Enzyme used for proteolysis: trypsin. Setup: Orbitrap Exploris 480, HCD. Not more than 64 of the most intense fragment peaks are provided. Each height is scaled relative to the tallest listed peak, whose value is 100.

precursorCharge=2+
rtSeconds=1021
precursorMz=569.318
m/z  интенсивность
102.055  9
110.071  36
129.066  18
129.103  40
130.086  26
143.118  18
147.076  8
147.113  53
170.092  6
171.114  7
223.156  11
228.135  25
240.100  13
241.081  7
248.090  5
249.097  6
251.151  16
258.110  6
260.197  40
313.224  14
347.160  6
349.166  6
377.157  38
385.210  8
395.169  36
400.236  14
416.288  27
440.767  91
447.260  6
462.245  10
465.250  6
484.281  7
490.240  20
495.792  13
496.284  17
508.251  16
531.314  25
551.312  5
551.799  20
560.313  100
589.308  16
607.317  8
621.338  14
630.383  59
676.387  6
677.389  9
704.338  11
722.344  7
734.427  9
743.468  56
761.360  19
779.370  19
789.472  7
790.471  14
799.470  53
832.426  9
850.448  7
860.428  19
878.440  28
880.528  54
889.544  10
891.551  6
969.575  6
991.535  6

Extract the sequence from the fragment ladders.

For precursor m/z 569.318 and charge 2+: neutral mass 1136.621 Da.

Beginning at water plus a proton (19.018), read the y ions from the C-terminus:
y1 147.113: +128.095 = K
y2 260.197: +113.084 = L/I
y(n) 416.288: +156.091 = maybe R, or G + V; order not shown
y(n) 531.314: +115.026 = D
y(n) 630.383: +99.069 = V
y(n) 743.468: +113.085 = L/I
y(n) 880.528: +137.060 = H
From the last y ion to the intact peptide (MH+): 257.10 = maybe A + W, or E + Q; order not shown

b ladder, starting at 1.007 for a proton, read from the N-terminus:
b2 258.110: +257.103 = maybe A + W, or E + Q; order not shown
b3 395.169: +137.059 = H
b4 508.251: +113.082 = L/I
b5 607.317: +99.066 = V
b6 722.344: +115.027 = D
b7 779.370: +57.026 = G
b8 878.440: +99.070 = V
Difference between MH+ less water and the last b ion: 241.18 = maybe K + L/I; order not shown

Reading, N- to C-terminus: <gap 257.103>HLVDGVLK (unresolved stretches are given as masses). Any L could be I.

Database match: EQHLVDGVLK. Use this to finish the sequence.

The gap of 257.103 is EQ, calculated 257.101.
The peptide's calculated mass is 1136.619 Da.

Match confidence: 0.99
Fragment matches: {"a1": 102.055, "H immonium": 110.071, "y1-18": 129.103, "y1-17": 130.086, "y1": 147.113, "int(HL-28)": 223.156, "b2-18": 240.100, "b2-17": 241.081, "int(HL)": 251.151, "b2": 258.110, "y2": 260.197, "b3-18": 377.157, "int(LVDG)": 385.210, "b3": 395.169, "y4": 416.288, "y8^2": 440.767, "int(HLVD)": 465.250, "b4-18": 490.240, "y9-18^2": 495.792, "y9-17^2": 496.284, "b4": 508.251, "y5": 531.314, "p-18^2": 560.313, "b5-18": 589.308, "b5": 607.317, "y6": 630.383, "b6-18": 704.338, "b6": 722.344, "y7": 743.468, "b7-18": 761.360, "b7": 779.370, "a8": 850.448, "b8-18": 860.428, "b8": 878.440, "y8": 880.528}